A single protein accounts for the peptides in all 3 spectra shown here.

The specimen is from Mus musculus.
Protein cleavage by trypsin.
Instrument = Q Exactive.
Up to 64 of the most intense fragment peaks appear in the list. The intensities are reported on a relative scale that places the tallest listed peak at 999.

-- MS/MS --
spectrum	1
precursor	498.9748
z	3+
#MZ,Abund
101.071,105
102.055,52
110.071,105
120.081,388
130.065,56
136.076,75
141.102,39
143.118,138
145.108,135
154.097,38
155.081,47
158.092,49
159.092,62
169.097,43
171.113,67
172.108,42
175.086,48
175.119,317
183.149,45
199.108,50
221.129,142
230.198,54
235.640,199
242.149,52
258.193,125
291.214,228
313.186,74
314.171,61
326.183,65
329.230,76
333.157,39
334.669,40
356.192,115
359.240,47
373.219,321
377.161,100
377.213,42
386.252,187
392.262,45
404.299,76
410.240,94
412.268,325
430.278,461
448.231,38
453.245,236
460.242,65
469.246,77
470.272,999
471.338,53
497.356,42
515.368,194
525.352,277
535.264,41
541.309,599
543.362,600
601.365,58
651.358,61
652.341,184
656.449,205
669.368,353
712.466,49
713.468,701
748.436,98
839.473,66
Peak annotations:
101.071: immonium Q
141.102: internal-AP-CO
143.118: internal-LG-CO
145.108: intact tag
158.092: y1-NH3+
169.097: internal-AP
171.113: internal-LG
175.119: y1+
199.108: internal-PT
230.198: a1+
235.640: y4++
242.149: internal-LQ
258.193: b1+
313.186: internal-LQA
326.183: y6-H2O++
329.230: b2+
356.192: y3-NH3+
373.219: y3+
410.240: internal-LQAP
412.268: b3-H2O+
430.278: b3+
453.245: y4-NH3+
470.272: y4+
515.368: a4+
525.352: b4-H2O+
541.309: y5+
543.362: b4+
651.358: y6-H2O+
652.341: y6-NH3+
656.449: b5+
669.368: y6+
713.468: b6+
839.473: y8+
Proposed peptides:
* [iTRAQ4plex]-LATLLGLQAPPTR	secure

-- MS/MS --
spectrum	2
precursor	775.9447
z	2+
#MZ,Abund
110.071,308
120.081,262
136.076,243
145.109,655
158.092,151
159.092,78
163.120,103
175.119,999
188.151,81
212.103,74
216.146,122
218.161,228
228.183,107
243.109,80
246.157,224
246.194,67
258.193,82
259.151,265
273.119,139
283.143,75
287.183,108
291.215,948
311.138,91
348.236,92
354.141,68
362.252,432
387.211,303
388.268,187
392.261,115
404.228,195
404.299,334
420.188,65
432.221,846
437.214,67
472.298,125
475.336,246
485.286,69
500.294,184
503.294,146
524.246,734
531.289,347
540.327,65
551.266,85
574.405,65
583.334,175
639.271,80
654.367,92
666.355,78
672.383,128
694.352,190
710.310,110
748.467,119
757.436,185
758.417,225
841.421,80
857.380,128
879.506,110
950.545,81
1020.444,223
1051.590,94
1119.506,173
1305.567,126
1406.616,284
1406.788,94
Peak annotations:
145.109: intact tag
259.151: b1+
291.215: y1+
362.252: y2+
387.211: b2+
472.298: a3+
475.336: y3+
500.294: b3+
574.405: y4+
583.334: b4-H2O+
654.367: b5-H2O+
672.383: b5+
748.467: y6+
879.506: y7+
950.545: y8+
1051.590: y9+
Proposed peptides:
* [iTRAQ4plex]-NQLTAMSSVLAK[iTRAQ4plex]	secure

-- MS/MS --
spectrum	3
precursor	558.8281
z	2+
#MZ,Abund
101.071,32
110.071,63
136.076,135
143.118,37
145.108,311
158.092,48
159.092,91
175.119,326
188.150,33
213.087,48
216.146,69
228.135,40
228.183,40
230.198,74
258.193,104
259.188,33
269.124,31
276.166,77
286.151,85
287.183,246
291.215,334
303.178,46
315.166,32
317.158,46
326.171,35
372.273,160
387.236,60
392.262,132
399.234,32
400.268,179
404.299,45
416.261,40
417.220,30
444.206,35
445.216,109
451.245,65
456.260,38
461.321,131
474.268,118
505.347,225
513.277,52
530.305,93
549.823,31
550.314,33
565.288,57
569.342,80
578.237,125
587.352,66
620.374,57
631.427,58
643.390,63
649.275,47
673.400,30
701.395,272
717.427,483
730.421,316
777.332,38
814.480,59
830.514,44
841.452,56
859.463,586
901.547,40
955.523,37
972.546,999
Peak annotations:
101.071: immonium Q
145.108: intact tag
158.092: y1-NH3+
175.119: y1+
230.198: a1+
258.193: b1+
286.151: y2-NH3+
303.178: y2+
315.166: internal-SLN
387.236: b2+
399.234: y3-NH3+
416.261: y3+
444.206: internal-ESLN
456.260: b3-H2O+
474.268: b3+
513.277: y4-NH3+
530.305: y4+
549.823: precursor-H2O++
550.314: precursor-NH3++
569.342: b4-H2O+
587.352: b4+
643.390: y5+
673.400: a5+
701.395: b5+
730.421: y6+
814.480: b6+
841.452: y7-H2O+
859.463: y7+
Proposed peptides:
* [iTRAQ4plex]-LESLNIQR	secure

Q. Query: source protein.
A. Eukaryotic translation initiation factor 3 subunit A (Eif3a, P23116).

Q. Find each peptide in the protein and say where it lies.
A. LATLLGLQAPPTR (355-367), NQLTAMSSVLAK (521-532), LESLNIQR (582-589).

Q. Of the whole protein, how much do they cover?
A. Covered: 33 of 1344 residues = 2%.